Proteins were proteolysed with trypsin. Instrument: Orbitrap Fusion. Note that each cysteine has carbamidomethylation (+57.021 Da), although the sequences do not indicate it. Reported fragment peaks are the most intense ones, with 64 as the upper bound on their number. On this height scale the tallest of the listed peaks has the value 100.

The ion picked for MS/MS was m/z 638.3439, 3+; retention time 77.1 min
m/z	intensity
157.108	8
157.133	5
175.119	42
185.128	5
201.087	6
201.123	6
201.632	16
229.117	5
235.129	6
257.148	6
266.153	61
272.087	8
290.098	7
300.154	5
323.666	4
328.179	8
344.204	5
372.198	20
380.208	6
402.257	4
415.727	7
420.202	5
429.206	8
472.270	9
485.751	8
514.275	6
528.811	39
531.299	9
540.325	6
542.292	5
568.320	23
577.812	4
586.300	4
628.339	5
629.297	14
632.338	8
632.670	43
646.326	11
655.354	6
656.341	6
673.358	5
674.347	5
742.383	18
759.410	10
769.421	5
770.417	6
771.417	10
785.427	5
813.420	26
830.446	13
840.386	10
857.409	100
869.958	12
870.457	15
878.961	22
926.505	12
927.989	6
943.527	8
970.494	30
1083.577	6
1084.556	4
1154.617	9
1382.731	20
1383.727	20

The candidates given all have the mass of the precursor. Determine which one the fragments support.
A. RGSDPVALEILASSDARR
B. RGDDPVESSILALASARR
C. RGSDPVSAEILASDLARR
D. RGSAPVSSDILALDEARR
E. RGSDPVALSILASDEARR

D fits best. The b and y ions that match come to 6 for A, 5 for B, 5 for C, 33 for D and 10 for E.

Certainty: 99%
Peak annotations: 157.108: y1-H2O, 157.133: internal LA-CO, 175.119: y1, 185.128: internal LA, 201.087: internal EA, 201.123: internal DI-CO, 201.632: y3 2+, 229.117: internal DI, 235.129: b5 2+, 257.148: y4-H2O 2+, 266.153: y4 2+, 272.087: internal SSD-H2O, 290.098: internal SSD, 300.154: internal ALD, 323.666: y5 2+, 328.179: b7 2+, 344.204: a4, 372.198: b4, 380.208: y6 2+, 402.257: y3, 415.727: y7 2+, 420.202: b9-H2O 2+, 429.206: b9 2+, 472.270: y8 2+, 485.751: b10 2+, 514.275: y4-NH3, 528.811: y9 2+, 531.299: y4, 540.325: a6, 542.292: b11 2+, 568.320: b6, 577.812: b12 2+, 629.297: y5-NH3, 632.338: parent-H2O 3+, 632.670: parent-NH3 3+, 646.326: y5, 655.354: b7, 673.358: y12 2+, 742.383: b8, 759.410: y6, 771.417: y14 2+, 813.420: y7-NH3, 830.446: y7, 840.386: b9-NH3, 857.409: b9, 869.958: b17 2+, 870.457: b17 2+ 13C, 878.961: y17 2+, 926.505: y8-NH3, 943.527: y8, 970.494: b10, 1083.577: b11, 1154.617: b12, 1382.731: b14, 1383.727: b14 13C